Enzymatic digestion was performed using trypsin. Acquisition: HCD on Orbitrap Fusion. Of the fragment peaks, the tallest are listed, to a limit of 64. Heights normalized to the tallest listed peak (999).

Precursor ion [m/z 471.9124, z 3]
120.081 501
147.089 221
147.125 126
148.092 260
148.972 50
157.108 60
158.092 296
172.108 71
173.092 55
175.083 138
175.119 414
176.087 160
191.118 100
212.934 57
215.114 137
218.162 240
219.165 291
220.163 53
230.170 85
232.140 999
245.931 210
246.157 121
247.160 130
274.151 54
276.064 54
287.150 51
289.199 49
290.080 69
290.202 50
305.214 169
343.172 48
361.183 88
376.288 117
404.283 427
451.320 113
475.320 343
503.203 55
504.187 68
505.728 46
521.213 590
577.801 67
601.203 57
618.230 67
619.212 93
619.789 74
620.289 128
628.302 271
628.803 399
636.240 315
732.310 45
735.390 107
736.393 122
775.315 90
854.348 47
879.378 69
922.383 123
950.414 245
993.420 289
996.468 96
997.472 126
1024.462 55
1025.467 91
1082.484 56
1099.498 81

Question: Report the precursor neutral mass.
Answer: It comes to 1412.715 Da, via (m/z − 1.00728) × 3.

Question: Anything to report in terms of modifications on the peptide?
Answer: Yes, modified as follows: a TMTpro tag on the N-terminus and carbamidomethylation on C6.

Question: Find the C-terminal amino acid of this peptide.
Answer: The residue is arginine (R).

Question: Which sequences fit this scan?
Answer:
#1 (tmtpro)-VAFRDC(cam)EGR | almost certain, 99%

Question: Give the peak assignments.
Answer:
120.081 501 immonium F
147.089 221 ?
147.125 126 ?
148.092 260 ?
148.972 50 ?
157.108 60 y1-H2O
158.092 296 y1-NH3
172.108 71 ?
173.092 55 ?
175.083 138 ?
175.119 414 y1
176.087 160 ?
191.118 100 ?
212.934 57 ?
215.114 137 y2-NH3
218.162 240 ?
219.165 291 ?
220.163 53 ?
230.170 85 ?
232.140 999 y2
245.931 210 ?
246.157 121 ?
247.160 130 ?
274.151 54 ?
276.064 54 internal DC(cam)
287.150 51 ?
289.199 49 ?
290.080 69 internal C(cam)E
290.202 50 ?
305.214 169 cleaved tag
343.172 48 y3-H2O
361.183 88 y3
376.288 117 a1
404.283 427 b1
451.320 113 ?
475.320 343 b2
503.203 55 y4-H2O
504.187 68 y4-NH3
505.728 46 y8++
521.213 590 y4
577.801 67 ?
601.203 57 ?
618.230 67 y5-H2O
619.212 93 y5-NH3
619.789 74 ?
620.289 128 ?
628.302 271 ?
628.803 399 ?
636.240 315 y5
732.310 45 ?
735.390 107 ?
736.393 122 ?
775.315 90 y6-NH3
854.348 47 ?
879.378 69 ?
922.383 123 y7-NH3
950.414 245 ?
993.420 289 y8-NH3
996.468 96 ?
997.472 126 ?
1024.462 55 ?
1025.467 91 ?
1082.484 56 ?
1099.498 81 ?

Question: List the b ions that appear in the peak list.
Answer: b1 and b2.